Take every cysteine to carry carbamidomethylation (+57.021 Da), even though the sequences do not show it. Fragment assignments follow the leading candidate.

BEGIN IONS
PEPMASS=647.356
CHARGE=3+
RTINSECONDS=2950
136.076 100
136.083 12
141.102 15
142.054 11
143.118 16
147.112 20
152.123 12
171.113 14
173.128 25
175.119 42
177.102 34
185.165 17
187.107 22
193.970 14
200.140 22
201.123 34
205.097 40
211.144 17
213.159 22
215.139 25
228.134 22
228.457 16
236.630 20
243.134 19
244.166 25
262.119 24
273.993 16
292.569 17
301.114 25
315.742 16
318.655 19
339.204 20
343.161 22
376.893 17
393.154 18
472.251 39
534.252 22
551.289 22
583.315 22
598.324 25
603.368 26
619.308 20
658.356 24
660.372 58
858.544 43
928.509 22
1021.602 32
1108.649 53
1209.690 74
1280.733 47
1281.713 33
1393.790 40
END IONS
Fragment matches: y1 +K = 147.112, y8 = 858.544, y9 +Y = 1021.602, y10 +S = 1108.649, y11 +T = 1209.690, y12 +A = 1280.733, y13 +L = 1393.790, b2 +FG = 205.097, b3 +G = 262.119, a2 = 177.102, internal GGAD = 301.114, internal GADV = 343.161, imm. Y = 136.076
Best match: FGGADVLATSYTLAQGIKK - 99%
Modifications: none
Share of listed intensity explained: 39%
Cleavages seen: 9 of 18
Source protein: Electron transfer flavoprotein small subunit (ANACAC_01351, B0MCQ9)
Residues: 113-131
Observed mass: 1939.046 Da
Residues whose order the peaks leave open: F1-G2, A4-V6, T12-K18

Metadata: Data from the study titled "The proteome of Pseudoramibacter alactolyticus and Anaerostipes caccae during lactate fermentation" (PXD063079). Species listed for the study: Anaerostipes caccae and Pseudoramibacter alactolyticus. Recorded for this sample: material: cells; time: mid-exponential phase. The protease used was trypsin. Peptides were fragmented with HCD and the spectra were recorded on Q Exactive.